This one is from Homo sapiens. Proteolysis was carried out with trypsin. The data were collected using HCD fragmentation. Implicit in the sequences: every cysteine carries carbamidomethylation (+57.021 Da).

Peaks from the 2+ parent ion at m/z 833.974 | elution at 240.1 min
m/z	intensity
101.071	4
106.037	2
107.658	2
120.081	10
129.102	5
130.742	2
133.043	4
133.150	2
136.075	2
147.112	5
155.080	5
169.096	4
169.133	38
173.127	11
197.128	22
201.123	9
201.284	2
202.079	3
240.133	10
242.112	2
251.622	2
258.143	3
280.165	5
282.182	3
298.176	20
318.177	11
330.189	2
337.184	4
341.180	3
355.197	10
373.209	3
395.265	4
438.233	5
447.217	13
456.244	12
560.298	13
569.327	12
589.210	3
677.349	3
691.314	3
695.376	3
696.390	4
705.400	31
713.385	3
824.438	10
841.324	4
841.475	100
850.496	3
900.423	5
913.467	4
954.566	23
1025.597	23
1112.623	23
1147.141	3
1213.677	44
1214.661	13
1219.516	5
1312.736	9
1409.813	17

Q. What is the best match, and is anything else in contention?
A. GSLPVTSALPALLENGK [very high, 99%]

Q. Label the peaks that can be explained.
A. 129.10 [y1-H2O]; 147.11 [y1]; 169.10 [internal PA]; 169.13 [internal PV-CO]; 173.13 [internal SL-CO]; 197.13 [internal PV]; 201.12 [internal SL]; 240.13 [b3-H2O]; 258.14 [b3]; 280.17 [internal SLP-H2O]; 282.18 [internal ALP]; 298.18 [internal SLP]; 318.18 [y3]; 337.18 [b4-H2O]; 355.20 [b4]; 373.21 [internal TSAL]; 395.27 [internal LPAL]; 447.22 [y4]; 456.24 [internal PVTSA]; 560.30 [y5]; 569.33 [internal PVTSAL]; 695.38 [b8-H2O]; 696.39 [y14-H2O++]; 705.40 [y14++]; 713.39 [b8]; 824.44 [y8-NH3]; 841.48 [y8]; 954.57 [y9]; 1025.60 [y10]; 1112.62 [y11]; 1213.68 [y12]; 1312.74 [y13]; 1409.81 [y14]